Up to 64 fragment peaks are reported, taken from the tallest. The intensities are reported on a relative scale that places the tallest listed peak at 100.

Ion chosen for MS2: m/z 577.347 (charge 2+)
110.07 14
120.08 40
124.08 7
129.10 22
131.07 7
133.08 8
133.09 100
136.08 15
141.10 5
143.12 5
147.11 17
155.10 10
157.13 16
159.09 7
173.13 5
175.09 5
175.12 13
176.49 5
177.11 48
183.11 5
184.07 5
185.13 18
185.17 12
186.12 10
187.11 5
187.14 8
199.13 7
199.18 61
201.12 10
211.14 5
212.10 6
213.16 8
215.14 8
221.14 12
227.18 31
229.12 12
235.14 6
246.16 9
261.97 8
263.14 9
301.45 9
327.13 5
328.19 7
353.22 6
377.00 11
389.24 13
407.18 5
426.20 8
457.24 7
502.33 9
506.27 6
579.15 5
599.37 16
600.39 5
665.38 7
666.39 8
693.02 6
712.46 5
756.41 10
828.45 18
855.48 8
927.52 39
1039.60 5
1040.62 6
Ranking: {"LIVYYLLEK": "near certain, 99%"}
PTMs: none
Molecular formula: C58H92N10O14
Theoretical neutral mass: 1152.6794 Da
Share of listed intensity explained: 29%
From protein: Solute carrier family 22 member 6 (slc22a7b.3, F1QS93)
Protein positions: 384-392
Taxon: Danio rerio
Stretches of unproven order: L7-E8
What each peak is: a2 199.18, y7 927.52, b2 227.18, y1-H2O 129.10, y6 828.45, y1 147.11, imm. Y 136.08, y3 389.24, y4 502.33, internal-VYY 426.20, y5 665.38

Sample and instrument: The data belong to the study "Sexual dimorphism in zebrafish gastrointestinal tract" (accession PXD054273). The origin of the sample is Danio rerio. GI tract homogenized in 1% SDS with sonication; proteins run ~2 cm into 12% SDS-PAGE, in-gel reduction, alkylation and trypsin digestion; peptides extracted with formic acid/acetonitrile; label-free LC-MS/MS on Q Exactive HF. Enzyme used for proteolysis: trypsin. Instrument = Q Exactive HF; fragmentation = HCD.